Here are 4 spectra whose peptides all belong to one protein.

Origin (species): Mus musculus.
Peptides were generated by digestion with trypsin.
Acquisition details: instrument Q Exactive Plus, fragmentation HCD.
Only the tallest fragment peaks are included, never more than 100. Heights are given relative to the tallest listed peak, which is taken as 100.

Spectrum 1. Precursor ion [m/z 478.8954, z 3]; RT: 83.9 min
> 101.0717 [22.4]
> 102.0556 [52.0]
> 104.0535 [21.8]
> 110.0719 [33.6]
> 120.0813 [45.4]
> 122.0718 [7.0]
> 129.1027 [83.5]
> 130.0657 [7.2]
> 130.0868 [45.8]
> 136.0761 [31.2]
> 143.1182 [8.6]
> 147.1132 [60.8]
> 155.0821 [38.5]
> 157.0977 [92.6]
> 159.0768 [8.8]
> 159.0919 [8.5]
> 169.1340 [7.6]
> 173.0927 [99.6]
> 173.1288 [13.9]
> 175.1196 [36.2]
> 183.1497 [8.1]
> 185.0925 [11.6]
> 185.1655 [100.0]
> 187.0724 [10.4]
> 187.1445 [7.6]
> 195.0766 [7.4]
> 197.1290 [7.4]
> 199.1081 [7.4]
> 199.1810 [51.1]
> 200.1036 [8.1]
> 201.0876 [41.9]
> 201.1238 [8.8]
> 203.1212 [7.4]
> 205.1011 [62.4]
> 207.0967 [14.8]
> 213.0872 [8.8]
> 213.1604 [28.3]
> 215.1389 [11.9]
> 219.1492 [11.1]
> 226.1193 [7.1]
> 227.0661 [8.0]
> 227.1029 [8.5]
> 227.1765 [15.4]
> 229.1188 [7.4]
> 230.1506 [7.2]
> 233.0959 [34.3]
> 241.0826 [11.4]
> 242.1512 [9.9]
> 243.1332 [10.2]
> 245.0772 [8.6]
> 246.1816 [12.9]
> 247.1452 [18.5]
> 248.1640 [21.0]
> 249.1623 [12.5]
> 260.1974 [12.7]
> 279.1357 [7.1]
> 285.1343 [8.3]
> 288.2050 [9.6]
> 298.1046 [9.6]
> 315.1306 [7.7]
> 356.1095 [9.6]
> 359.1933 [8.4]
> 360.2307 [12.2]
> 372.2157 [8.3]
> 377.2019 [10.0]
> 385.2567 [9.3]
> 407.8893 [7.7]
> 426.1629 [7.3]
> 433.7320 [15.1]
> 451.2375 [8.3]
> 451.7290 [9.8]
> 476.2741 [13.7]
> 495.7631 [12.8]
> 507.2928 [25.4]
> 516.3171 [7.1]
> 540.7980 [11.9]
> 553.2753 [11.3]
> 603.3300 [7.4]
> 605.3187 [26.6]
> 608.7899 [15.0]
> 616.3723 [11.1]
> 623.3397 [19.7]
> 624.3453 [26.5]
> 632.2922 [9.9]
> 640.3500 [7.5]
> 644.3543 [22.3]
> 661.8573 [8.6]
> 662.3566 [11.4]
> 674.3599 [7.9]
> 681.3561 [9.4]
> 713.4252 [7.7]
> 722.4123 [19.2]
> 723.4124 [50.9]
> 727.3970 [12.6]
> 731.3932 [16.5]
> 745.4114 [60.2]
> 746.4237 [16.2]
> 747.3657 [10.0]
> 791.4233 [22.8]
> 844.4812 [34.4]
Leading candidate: AEEDAQFHFNVK (prob. 0.99)
Fragment ions: {"a2": 173.09, "y1-H2O": 129.10, "y1": 147.11, "immonium E": 102.06, "y1-NH3": 130.09, "immonium F": 120.08, "b2": 201.09, "immonium H": 110.07, "y4": 507.29, "y6": 791.42, "immonium Q": 101.07, "y5": 644.35, "y10-H2O²⁺": 608.79, "y2": 246.18, "y8²⁺": 495.76, "y9²⁺": 553.28, "y7-NH3²⁺": 451.73, "int DAQ": 315.13}

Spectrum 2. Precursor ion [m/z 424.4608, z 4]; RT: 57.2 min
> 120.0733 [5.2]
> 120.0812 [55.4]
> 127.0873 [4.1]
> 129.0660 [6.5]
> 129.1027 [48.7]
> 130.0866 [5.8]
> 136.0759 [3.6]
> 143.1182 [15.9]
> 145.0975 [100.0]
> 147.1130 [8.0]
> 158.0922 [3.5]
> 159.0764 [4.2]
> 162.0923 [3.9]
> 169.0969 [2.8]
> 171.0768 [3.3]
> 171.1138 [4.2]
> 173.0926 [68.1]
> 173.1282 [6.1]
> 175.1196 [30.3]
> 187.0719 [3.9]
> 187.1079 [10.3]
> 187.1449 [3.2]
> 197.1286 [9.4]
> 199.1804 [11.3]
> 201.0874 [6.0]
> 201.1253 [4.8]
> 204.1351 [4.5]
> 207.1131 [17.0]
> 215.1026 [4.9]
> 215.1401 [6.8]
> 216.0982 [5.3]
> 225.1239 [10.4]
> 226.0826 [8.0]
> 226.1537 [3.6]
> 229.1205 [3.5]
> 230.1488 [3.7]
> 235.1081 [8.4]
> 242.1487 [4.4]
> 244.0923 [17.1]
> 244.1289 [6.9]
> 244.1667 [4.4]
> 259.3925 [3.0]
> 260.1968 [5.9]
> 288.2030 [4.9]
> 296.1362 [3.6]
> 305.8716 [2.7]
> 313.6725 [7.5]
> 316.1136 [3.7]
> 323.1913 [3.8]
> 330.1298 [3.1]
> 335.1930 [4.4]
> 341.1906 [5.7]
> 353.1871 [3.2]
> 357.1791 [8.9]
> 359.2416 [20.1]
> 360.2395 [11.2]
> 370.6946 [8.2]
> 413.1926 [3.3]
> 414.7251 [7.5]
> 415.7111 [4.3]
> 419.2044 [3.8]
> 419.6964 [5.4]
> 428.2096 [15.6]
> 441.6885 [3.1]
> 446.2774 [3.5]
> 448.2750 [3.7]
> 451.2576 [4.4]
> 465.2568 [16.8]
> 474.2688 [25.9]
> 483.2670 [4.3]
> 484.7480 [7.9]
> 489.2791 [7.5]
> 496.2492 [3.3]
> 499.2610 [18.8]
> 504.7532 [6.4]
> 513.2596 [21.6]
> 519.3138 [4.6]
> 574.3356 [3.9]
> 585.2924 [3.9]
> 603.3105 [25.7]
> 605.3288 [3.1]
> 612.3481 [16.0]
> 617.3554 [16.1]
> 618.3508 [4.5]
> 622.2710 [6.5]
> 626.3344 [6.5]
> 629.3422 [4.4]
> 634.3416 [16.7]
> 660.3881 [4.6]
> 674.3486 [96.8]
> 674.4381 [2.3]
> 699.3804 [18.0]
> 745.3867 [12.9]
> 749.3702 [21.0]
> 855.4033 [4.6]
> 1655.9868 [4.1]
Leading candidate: NELQNAGIDNHEGKR (prob. 0.99)
Fragment ions: {"y1": 175.12, "y9²⁺": 513.26, "b2": 244.09, "y7²⁺": 428.21, "y3": 360.24, "b3": 357.18, "y6²⁺": 370.69, "b2-H2O": 226.08, "y8²⁺": 484.75, "y4": 489.28, "y5²⁺": 313.67, "y5": 626.33, "y9-NH3²⁺": 504.75, "y7-NH3²⁺": 419.70, "a2": 216.10, "y7": 855.40, "y7-H2O²⁺": 419.20, "y1-NH3": 158.09}

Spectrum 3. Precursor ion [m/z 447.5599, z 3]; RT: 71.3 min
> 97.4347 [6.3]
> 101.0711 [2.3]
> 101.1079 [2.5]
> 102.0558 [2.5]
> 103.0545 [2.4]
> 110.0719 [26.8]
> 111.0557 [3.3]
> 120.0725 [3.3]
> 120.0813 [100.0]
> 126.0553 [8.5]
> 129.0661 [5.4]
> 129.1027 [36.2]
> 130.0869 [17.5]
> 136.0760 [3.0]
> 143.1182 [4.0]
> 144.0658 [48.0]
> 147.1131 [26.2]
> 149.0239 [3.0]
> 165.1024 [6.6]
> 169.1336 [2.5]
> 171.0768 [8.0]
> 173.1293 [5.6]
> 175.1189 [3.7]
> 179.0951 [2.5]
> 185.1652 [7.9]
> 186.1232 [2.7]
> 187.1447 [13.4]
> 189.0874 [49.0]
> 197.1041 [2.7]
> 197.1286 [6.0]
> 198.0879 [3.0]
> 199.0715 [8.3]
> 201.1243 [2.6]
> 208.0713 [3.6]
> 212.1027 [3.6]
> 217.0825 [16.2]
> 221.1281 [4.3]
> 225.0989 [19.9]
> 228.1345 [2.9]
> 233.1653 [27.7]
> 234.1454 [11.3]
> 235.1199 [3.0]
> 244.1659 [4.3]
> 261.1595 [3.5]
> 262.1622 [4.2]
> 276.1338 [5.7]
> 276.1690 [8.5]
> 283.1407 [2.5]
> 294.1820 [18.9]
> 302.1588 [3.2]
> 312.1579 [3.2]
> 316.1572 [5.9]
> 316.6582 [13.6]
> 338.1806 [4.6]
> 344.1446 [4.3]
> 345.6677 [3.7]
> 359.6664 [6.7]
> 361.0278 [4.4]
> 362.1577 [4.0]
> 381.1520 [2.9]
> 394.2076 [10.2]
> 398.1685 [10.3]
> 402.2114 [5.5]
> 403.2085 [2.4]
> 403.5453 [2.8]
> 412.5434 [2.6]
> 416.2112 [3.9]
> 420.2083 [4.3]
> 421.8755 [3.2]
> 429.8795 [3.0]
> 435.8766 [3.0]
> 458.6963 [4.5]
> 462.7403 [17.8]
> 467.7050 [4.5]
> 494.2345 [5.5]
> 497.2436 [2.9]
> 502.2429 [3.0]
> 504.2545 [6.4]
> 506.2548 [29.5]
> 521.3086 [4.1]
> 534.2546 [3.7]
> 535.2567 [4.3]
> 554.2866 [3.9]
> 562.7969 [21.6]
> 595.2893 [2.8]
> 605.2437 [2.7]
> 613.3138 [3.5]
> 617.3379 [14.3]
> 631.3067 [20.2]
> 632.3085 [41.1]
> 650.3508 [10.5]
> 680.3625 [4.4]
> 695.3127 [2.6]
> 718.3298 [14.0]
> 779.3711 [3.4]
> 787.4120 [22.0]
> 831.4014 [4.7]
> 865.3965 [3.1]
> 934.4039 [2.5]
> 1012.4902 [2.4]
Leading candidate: DTLSHHENIFK (prob. 0.99)
Fragment ions: {"immonium F": 120.08, "a2": 189.09, "y1-H2O": 129.10, "y8²⁺": 506.25, "immonium H": 110.07, "y1": 147.11, "y6": 787.41, "y9²⁺": 562.80, "int SH": 225.10, "y2": 294.18, "y7²⁺": 462.74, "y1-NH3": 130.09, "b2": 217.08, "y5": 650.35, "y6²⁺": 394.21, "y2-H2O": 276.17, "b2-H2O": 199.07, "int LS-CO": 173.13, "int HENI": 494.23, "int LSH": 338.18, "b8-H2O²⁺": 458.70, "b8²⁺": 467.71, "int SHH-H2O": 344.14, "y4": 521.31, "int SHH": 362.16, "y9-NH3²⁺": 554.29, "y4²⁺": 261.16, "b3-H2O": 312.16, "int NI": 228.13, "int HEN": 381.15, "int SH-CO": 197.10, "int LS": 201.12, "immonium E": 102.06, "b8": 934.40, "immonium K": 101.11}

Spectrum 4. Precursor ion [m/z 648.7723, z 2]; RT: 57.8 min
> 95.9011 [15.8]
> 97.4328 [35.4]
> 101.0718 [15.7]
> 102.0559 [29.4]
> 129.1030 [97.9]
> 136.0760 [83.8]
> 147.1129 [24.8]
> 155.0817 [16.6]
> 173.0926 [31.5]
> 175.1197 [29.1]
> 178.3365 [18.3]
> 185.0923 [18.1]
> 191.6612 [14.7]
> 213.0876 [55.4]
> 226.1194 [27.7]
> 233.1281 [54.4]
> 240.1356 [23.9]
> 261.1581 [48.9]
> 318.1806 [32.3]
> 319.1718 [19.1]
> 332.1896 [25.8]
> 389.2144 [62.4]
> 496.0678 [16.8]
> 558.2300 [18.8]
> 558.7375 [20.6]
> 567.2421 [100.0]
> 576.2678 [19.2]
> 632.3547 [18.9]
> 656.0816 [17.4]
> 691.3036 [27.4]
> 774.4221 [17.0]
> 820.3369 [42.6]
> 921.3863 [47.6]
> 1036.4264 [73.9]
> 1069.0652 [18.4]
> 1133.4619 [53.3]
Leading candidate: YPDTEDQEGSR (prob. 0.99)
Fragment ions: {"y10²⁺": 567.24, "immonium Y": 136.08, "y9": 1036.43, "int PD": 213.09, "a2": 233.13, "y10": 1133.46, "y8": 921.39, "y7": 820.34, "immonium E": 102.06, "y1": 175.12, "y6": 691.30, "y5": 576.27, "y3": 319.17, "y10-H2O²⁺": 558.23, "int PD-CO": 185.09, "immonium Q": 101.07}

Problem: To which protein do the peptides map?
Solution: Structural maintenance of chromosomes protein 1B (Smc1b, Q920F6).

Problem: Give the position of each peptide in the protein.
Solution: AEEDAQFHFNVK (178-189), DTLSHHENIFK (254-264), NELQNAGIDNHEGKR (482-496), YPDTEDQEGSR (1218-1228).

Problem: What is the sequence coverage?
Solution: 4%, that is 49 of 1248 residues.